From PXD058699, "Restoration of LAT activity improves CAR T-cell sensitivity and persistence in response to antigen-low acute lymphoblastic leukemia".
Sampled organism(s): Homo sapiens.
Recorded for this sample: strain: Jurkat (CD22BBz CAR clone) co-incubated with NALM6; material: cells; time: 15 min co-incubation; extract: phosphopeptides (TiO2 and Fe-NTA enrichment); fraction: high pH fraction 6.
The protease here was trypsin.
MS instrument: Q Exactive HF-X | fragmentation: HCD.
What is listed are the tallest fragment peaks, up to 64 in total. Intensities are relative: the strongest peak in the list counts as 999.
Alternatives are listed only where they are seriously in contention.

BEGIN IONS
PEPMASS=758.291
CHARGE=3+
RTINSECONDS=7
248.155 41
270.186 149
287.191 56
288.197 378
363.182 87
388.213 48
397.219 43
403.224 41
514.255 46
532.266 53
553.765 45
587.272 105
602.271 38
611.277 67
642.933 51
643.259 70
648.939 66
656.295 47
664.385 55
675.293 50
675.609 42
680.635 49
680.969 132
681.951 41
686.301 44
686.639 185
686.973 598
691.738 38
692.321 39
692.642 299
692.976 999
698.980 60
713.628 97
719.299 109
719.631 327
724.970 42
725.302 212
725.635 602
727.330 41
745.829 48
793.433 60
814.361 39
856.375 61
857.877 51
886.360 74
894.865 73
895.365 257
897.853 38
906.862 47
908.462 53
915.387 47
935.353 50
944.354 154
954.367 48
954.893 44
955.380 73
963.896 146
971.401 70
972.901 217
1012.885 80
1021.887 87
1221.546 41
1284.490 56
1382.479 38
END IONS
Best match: K(+4.03)DDSHS(+79.97)AEDS(+79.97)EDEK(+4.03)EDHK(+4.03)
Reliability: 80%
Alternatives: K(+4.03)DDS(+79.97)HSAEDS(+79.97)EDEK(+4.03)EDHK(+4.03), probability 5%
The peaks do not settle the modification site.
Species: Homo sapiens
Measured neutral mass: 2271.851 Da
Assignments, taking the likeliest candidate: 248.155: b2 | 270.186: y2-H2O | 288.197: y2 | 363.182: b3 | 388.213: y6-H2O 2+ | 397.219: y6 2+ | 403.224: y3 | 514.255: y4-H2O | 532.266: y4 | 553.765: y9-H3PO4 2+ | 587.272: b5 | 611.277: y10-H3PO4 2+ | 656.295: b6-H3PO4 | 664.385: y5 | 691.738: b12-H3PO4 2+ | 725.635: parent-H3PO4 3+ | 727.330: b7-H3PO4 | 793.433: y6 | 856.375: b8-H3PO4 | 906.862: y15-H3PO4 2+ | 908.462: y7 | 944.354: b16-H3PO4 2+ | 971.401: b9-H3PO4 | 1012.885: b17-H3PO4 2+ | 1021.887: y17-H3PO4 2+ | 1221.546: y10-H3PO4 | 1382.479: b12-H3PO4